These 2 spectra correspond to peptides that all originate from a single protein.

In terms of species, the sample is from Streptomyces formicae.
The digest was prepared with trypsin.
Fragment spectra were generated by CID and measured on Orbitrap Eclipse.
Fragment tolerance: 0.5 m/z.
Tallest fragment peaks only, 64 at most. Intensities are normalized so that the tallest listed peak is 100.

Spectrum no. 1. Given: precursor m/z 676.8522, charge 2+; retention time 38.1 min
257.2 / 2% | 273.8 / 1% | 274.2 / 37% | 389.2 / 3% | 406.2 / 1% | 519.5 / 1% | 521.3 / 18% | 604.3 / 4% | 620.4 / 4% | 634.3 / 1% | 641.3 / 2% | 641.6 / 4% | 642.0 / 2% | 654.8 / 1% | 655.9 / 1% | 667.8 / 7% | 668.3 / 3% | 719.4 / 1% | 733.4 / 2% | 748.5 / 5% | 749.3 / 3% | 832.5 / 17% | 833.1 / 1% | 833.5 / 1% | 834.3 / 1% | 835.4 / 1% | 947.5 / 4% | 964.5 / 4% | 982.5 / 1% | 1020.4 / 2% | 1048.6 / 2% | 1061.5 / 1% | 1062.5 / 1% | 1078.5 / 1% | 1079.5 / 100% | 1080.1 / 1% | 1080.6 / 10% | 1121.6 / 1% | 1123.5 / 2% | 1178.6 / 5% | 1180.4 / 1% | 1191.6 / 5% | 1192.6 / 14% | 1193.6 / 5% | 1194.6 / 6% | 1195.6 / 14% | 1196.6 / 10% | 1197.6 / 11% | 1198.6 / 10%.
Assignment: (+304.21)-TDVQSEDVR, very high, 99%
Interpreted peaks:
274.2: y2
389.2: y3
521.3: b2
620.4: b3
667.8: parent-H2O(2+)
748.5: b4
832.5: y7
964.5: b6
1079.5: b7
1178.6: b8

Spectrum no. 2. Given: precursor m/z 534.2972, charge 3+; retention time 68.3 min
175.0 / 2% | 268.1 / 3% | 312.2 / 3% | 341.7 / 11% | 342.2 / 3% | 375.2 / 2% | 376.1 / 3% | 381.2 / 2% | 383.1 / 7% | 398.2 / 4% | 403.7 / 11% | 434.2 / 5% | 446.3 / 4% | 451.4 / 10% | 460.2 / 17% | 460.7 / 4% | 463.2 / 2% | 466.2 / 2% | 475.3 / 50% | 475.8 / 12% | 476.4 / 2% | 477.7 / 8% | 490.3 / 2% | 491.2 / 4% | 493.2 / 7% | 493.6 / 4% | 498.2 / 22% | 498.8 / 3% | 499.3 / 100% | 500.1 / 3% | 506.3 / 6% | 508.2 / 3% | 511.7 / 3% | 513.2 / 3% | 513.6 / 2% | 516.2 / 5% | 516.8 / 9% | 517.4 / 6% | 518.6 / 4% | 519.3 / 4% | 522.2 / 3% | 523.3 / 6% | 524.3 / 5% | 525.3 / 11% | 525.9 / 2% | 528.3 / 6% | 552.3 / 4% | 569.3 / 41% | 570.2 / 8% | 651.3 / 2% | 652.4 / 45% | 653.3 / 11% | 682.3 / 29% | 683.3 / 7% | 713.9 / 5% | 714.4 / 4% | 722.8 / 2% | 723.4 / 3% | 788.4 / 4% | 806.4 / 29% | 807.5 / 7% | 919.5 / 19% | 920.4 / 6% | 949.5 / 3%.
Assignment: (+304.21)-AFEPGLLADAHR, very high, 99%
Interpreted peaks:
312.2: y2
341.7: y6(2+)
383.1: y3
398.2: y7(2+)
451.4: b6-H2O(2+)
460.2: b6(2+)
475.3: y9(2+)
498.2: y4
516.8: b7(2+)
523.3: b2
569.3: y5
570.2: y5 M+1
652.4: b3
653.3: b3 M+1
682.3: y6
683.3: y6 M+1
713.9: b11(2+)
788.4: b5-H2O
806.4: b5
807.5: b5 M+1
919.5: b6
920.4: b6 M+1
949.5: y9

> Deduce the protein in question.
Mg-protoporphyrin IX chelatase (KY5_1769, A0A291Q5L9).

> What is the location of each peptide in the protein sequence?
AFEPGLLADAHR (120-131), TDVQSEDVR (294-302).

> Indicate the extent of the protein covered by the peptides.
The coverage comes to 21 of 696 residues, or 3%.